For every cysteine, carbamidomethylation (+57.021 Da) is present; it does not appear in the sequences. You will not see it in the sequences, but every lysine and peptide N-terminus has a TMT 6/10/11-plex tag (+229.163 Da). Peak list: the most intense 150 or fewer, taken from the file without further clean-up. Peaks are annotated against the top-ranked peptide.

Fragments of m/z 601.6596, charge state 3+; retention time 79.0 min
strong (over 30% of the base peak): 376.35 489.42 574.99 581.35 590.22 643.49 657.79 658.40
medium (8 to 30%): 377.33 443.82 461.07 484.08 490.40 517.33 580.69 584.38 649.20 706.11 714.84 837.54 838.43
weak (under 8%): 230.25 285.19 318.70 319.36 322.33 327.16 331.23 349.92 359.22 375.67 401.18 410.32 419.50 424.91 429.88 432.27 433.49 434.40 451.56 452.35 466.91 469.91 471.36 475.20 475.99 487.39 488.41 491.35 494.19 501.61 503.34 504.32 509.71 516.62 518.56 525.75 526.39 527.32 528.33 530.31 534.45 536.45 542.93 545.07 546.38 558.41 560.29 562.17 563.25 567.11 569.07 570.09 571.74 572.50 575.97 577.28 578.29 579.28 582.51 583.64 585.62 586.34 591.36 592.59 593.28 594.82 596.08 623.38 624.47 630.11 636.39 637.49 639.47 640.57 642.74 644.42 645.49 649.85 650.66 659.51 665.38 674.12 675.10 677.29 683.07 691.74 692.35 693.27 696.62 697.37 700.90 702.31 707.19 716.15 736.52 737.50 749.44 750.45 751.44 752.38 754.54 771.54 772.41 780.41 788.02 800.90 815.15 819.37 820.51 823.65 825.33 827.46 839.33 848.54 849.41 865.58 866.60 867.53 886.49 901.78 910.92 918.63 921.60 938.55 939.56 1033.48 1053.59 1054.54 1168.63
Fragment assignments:
m/z 376.35: y1
m/z 489.42: y2
m/z 657.79: b9++
m/z 584.38: b8++
m/z 714.84: b10++
m/z 490.40: y2 M+1
m/z 484.08: y6++
m/z 649.20: b9-H2O++
m/z 377.33: y1 M+1
m/z 837.54: b5
m/z 461.07: b6-H2O++
m/z 433.49: y5++
m/z 736.52: b4
m/z 938.55: b6
m/z 534.45: y7++
m/z 939.56: b6 M+1
m/z 636.39: y3
m/z 1053.59: b7
m/z 750.45: y4
m/z 623.38: b3
m/z 624.47: b3 M+1
First choice: TYELTTDNM(ox)LK (confident, 99%)
PTMs: oxidation on M9 | Elemental formula: C73[13C]8H133N15[15N]2O26S | Matched intensity: 32% | Bonds covered: 8 of 10 | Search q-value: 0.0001 | From protein: E3 ubiquitin-protein ligase RNF213 (RNF213, Q63HN8) | Organism: Homo sapiens

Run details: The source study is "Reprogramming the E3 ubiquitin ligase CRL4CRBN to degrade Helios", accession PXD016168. This one is from Homo sapiens. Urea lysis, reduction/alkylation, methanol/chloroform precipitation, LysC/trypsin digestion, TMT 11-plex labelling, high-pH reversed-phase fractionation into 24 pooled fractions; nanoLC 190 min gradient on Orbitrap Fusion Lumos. Conditions of this sample: run type: fraction series; strain: Jurkat; material: cells; health: T-cell acute lymphoblastic leukemia cell line; time: 4 hours; tmt channels: vehicle (DMSO) x3, ALV1 1 µM, ALV2 1 µM; fraction: 8. The digesting enzyme was trypsin. The measurements used Orbitrap Fusion Lumos as the mass spectrometer and CID for fragmentation. The fragment scans are low resolution (about ±0.5 m/z).